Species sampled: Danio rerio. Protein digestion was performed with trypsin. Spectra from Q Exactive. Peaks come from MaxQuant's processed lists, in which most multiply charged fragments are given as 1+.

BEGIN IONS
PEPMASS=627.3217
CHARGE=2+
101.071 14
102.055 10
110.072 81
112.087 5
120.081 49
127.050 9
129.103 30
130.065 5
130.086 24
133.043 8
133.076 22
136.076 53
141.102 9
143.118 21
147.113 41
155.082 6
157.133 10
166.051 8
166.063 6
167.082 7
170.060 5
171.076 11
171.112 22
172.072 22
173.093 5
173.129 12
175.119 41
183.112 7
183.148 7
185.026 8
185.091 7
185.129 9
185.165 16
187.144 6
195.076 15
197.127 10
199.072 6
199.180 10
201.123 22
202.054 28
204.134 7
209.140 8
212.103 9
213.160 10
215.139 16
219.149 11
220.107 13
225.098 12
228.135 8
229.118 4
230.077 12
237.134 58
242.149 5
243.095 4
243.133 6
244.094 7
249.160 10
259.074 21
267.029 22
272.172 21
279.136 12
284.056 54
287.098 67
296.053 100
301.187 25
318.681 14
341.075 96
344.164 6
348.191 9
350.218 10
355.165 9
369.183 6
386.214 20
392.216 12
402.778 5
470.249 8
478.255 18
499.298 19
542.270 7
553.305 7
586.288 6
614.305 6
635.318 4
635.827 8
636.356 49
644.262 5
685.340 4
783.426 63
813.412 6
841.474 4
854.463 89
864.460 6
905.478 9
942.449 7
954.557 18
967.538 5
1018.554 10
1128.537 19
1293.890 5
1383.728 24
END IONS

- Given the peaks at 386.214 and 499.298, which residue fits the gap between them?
  The separation is 113.084, consistent with leucine or isoleucine (L/I) at residue mass 113.084.

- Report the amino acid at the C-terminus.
  R, that is, arginine.

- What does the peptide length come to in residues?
  11 amino acid residues.

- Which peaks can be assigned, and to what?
  175.119 y1 +R, 272.172 y2 +P, 386.214 y3 +N, 499.298 y4 +I, 636.356 y5 +H, 318.681 y5^2, 783.426 y6 +F, 392.216 y6^2, 854.463 y7 +A, 967.538 y8 +I, 172.072 b2 +GN, 287.098 b3 +D, 110.072 imm H, 112.087 imm R-17, 120.081 imm F

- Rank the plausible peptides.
  GNDIAFHINPR
Probability correct: 99%
Alternatives: nothing close

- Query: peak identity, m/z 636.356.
  m/z: 636.356 | Ion: y5 | Description: the last 5 residues (HINPR), charge 1+

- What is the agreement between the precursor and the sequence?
  Referenced to the computed m/z of 627.3229, the error is -1.9 ppm.

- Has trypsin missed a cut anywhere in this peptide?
  Missed sites: 0.